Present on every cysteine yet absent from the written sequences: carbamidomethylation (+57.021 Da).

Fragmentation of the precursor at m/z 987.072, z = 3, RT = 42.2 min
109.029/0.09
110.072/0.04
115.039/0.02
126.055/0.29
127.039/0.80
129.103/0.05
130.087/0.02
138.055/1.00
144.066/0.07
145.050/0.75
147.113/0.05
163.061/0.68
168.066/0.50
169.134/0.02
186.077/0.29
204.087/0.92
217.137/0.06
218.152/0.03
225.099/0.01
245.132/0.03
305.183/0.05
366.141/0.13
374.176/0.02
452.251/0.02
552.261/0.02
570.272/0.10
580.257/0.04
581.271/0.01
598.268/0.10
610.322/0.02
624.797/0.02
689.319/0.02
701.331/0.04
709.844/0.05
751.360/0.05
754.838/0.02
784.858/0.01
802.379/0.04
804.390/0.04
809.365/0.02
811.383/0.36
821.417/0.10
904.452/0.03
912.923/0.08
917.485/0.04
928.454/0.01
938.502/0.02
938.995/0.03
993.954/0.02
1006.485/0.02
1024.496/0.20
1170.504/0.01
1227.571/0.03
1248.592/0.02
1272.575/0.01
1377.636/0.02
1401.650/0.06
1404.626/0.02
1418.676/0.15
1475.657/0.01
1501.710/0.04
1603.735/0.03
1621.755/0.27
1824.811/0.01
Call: IMESHPN(HexNAc2Hex7)GTFSAK, high
Modifications: an N-glycan of composition HexNAc2Hex7 on N7
Calculated monoisotopic mass: 2958.1945 Da
Bonds covered: 8 of 12
Protein's organism: Mus musculus
Observed mass: 2958.194 Da
Order taken from the database: I1-M2, S4-H5, P6-N7, G8-T9
Fragment assignments: 147.113 y1 | 218.152 y2 | 305.183 y3 | 452.251 y4 | 610.322 y6 | 821.417 y8 | 245.132 b2 | 374.176 b3 | 598.268 b5 | 809.365 b7 | 1272.575 b12 | 129.103 y1-H2O | 130.087 y1-NH3 | 804.390 y8-NH3 | 580.257 b5-H2O | 217.137 a2 | 570.272 a5 | 138.055 HexNAc fragment oxonium | 144.066 HexNAc fragment oxonium | 168.066 HexNAc-2H2O oxonium | 186.077 HexNAc-H2O oxonium | 204.087 HexNAc oxonium | 366.141 HexHexNAc oxonium | 709.844 Y0++ | 811.383 Y1++ | 912.923 Y2++ | 993.954 Y3++ | 1418.676 Y0 | 1621.755 Y1 | 225.099 internal SH | 110.072 Imm-H

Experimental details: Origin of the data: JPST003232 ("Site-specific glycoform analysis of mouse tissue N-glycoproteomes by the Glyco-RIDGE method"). Taxon: Mus musculus. Sample conditions: material: spleen. Protein digestion was performed with trypsin. These spectra were measured on LTQ Orbitrap Velos.